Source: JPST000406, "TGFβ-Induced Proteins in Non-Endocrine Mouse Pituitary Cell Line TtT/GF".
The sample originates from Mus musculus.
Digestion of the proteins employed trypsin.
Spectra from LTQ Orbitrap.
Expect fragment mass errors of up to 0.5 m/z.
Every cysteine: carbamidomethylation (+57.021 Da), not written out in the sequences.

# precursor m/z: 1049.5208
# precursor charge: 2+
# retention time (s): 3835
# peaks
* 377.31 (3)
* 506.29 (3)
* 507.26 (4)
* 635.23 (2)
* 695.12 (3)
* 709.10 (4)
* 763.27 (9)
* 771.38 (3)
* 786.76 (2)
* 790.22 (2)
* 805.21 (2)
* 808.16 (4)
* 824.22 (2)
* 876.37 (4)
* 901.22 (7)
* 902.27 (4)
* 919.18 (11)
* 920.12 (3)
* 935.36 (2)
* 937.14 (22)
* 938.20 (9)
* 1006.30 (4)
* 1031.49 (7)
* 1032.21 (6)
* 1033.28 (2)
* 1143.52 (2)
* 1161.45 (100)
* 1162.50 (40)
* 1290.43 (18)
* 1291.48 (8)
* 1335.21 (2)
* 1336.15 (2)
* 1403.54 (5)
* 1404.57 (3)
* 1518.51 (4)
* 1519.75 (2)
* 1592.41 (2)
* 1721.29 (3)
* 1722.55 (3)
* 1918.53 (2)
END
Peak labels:
377.31: y3+
506.29: y4+
635.23: y5+
763.27: y6+
876.37: y7+
1161.45: y10+
1290.43: y11+
1403.54: y12+
1518.51: y13+
695.12: b6+
808.16: b7+
937.14: b8+
1143.52: y10-H2O+
790.22: b7-H2O+
919.18: b8-H2O+
1006.30: a9+
920.12: b8-H2O+ M+1
938.20: b8+ M+1
1162.50: y10+ M+1
1291.48: y11+ M+1
1404.57: y12+ M+1
Matches:
#1 YIDSTDLEPSTLQEEPVR[+6.0201], 0.99
Formula: C84[13C]6H142N22O35; Theoretical neutral mass: 2097.0209 Da; Precursor mass error: +2.9 ppm; Protein: CTP synthase 1 (Ctps1, P70698); Protein positions: 336-353; Organism: Mus musculus; Stretches of unproven order: Y1-T5, P9-T11, P16-R18